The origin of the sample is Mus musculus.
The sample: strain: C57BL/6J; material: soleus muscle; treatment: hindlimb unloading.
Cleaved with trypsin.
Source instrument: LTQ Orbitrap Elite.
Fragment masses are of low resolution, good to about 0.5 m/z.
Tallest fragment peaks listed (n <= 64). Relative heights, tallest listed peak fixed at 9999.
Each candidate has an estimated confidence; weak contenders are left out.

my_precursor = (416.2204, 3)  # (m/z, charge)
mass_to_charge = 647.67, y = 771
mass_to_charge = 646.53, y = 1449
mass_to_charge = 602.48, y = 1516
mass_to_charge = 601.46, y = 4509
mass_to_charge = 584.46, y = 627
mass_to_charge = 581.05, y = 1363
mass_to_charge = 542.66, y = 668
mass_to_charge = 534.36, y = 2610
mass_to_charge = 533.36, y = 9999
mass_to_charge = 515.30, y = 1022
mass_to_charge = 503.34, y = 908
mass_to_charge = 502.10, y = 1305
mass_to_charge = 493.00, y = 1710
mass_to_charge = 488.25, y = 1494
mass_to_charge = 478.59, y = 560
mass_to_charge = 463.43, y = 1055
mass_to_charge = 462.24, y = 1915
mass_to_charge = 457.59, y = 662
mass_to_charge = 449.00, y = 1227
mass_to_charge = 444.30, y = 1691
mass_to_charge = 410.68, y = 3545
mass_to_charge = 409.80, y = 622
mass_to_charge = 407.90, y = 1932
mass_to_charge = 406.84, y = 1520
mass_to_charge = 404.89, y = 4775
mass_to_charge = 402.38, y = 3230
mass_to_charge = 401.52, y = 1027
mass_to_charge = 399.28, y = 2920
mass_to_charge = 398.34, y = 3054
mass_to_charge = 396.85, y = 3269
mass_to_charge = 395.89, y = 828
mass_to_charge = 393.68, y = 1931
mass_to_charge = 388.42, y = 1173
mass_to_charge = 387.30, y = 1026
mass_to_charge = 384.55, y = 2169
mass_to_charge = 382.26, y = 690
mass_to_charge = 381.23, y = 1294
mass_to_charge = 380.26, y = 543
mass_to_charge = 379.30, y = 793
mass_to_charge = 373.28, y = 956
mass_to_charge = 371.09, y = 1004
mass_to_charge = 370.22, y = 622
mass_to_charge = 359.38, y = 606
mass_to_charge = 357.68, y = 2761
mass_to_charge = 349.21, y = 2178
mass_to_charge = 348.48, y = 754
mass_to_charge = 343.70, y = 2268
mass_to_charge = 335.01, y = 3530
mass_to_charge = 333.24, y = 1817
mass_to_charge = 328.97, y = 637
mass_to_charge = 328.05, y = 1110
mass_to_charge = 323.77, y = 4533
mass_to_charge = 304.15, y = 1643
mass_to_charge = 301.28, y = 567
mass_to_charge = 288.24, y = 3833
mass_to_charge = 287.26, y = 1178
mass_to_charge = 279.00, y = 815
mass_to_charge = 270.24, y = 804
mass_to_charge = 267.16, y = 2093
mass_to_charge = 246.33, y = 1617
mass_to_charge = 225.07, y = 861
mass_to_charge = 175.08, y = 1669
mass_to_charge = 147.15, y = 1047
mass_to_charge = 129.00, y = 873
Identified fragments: y1 = 147.15 | b5^2+ = 301.28 | y5^2+ = 323.77 | y2 = 333.24 | y8^3+ = 335.01 | b6^2+ = 357.68 | precursor-18^3+ = 410.68 | y7^2+ or y3-18 = 444.30 | y3 = 462.24 | b4 = 488.25 | y8^2+ = 502.10 | y4-18 = 515.30 | y4 = 533.36 | y4 M+1 = 534.36 | b5 = 601.46 | b5 M+1 = 602.48 | y5 = 646.53 | y5 M+1 = 647.67
Leading candidate: N(-nh3)FDKILAEWK
Est. probability: 0.70
Lower-ranked matches: none in contention
Neutral mass: 1245.639 Da